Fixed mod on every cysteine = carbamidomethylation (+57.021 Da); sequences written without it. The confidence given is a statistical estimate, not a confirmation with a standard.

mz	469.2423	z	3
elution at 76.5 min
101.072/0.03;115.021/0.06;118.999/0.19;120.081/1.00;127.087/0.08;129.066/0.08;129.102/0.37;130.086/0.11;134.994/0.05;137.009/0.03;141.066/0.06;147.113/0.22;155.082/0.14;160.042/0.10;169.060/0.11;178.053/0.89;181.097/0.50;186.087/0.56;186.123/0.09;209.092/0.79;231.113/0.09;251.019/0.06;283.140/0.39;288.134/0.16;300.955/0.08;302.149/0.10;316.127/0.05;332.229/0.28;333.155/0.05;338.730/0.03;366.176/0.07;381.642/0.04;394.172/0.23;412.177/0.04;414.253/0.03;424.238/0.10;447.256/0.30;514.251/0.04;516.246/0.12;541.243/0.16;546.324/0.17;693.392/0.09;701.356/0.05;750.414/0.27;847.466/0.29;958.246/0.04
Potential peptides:
#1 EPGQFPGFVDGKK - secure
Molecular formula: C65H96N16O19
Precursor error: +0.9 ppm
Share of listed intensity explained: 68%
Bonds covered: 7 of 12
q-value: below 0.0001
Source protein: Ribosomal protein S9 (LtaPh_2314400, A0A640KID9)
Protein positions: 421-433
Order not shown by the fragments: E1-F5, G11-K12
Peak labels:
101.072: imm(Q)
120.081: imm(F)
127.087: int PG-CO
129.102: y1-H2O
130.086: y1-NH3
147.113: y1
155.082: int PG
186.087: int GQ
186.123: int GK
209.092: b2-H2O
283.140: int PGQ
302.149: int FPG
332.229: y3
333.155: int GQF
394.172: b4-H2O
424.238: y8++
447.256: y4
516.246: int PGFVD
541.243: b5-H2O
546.324: y5
693.392: y6
750.414: y7
847.466: y8

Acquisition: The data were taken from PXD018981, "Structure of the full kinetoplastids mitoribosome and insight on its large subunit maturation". Species listed for the study: Leishmania tarentolae and Trypanosoma cruzi cruzi. The protein sample was treated with trypsin for digestion. Data were collected on Q Exactive.